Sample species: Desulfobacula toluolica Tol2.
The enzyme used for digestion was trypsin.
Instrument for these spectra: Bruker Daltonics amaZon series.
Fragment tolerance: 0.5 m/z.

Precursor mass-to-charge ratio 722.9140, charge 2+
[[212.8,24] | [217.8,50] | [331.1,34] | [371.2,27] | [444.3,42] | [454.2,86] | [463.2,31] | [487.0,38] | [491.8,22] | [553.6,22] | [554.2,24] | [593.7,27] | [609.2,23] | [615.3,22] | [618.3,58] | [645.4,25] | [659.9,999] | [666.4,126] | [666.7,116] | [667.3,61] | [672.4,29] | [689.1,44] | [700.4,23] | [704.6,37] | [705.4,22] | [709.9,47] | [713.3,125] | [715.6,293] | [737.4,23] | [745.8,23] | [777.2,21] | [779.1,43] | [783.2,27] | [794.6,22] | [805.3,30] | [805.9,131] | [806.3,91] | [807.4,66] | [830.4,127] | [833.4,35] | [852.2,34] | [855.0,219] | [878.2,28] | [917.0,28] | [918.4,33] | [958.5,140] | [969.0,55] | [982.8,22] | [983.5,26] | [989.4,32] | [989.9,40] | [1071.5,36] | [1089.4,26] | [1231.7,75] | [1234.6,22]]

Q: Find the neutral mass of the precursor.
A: Using (m/z − 1.00728) × 2, the mass is 1443.813 Da.

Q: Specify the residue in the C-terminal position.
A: K, that is, lysine.

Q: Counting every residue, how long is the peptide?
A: Peptide length = 13 residues.

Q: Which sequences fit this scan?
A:
* LPYLQDAAELLAK (confidence 99%)

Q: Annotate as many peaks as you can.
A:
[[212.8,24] ? | [217.8,50] ? | [331.1,34] y3 | [371.2,27] ? | [444.3,42] y4 | [454.2,86] ? | [463.2,31] ? | [487.0,38] ? | [491.8,22] ? | [553.6,22] ? | [554.2,24] ? | [593.7,27] ? | [609.2,23] ? | [615.3,22] b5 | [618.3,58] ? | [645.4,25] ? | [659.9,999] ? | [666.4,126] y12^2 | [666.7,116] ? | [667.3,61] ? | [672.4,29] ? | [689.1,44] ? | [700.4,23] ? | [704.6,37] ? | [705.4,22] ? | [709.9,47] ? | [713.3,125] b6-17 | [715.6,293] ? | [737.4,23] ? | [745.8,23] ? | [777.2,21] ? | [779.1,43] ? | [783.2,27] ? | [794.6,22] ? | [805.3,30] ? | [805.9,131] ? | [806.3,91] ? | [807.4,66] ? | [830.4,127] y8 | [833.4,35] ? | [852.2,34] ? | [855.0,219] ? | [878.2,28] ? | [917.0,28] ? | [918.4,33] ? | [958.5,140] y9 | [969.0,55] ? | [982.8,22] ? | [983.5,26] b9-18 | [989.4,32] ? | [989.9,40] ? | [1071.5,36] y10 | [1089.4,26] ? | [1231.7,75] ? | [1234.6,22] y11]

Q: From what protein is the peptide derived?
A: DctP5: TRAP dicarboxylate transporter periplasmic binding protein (dctP5, K0NH94), residues 47 to 59.

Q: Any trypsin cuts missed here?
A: It has none.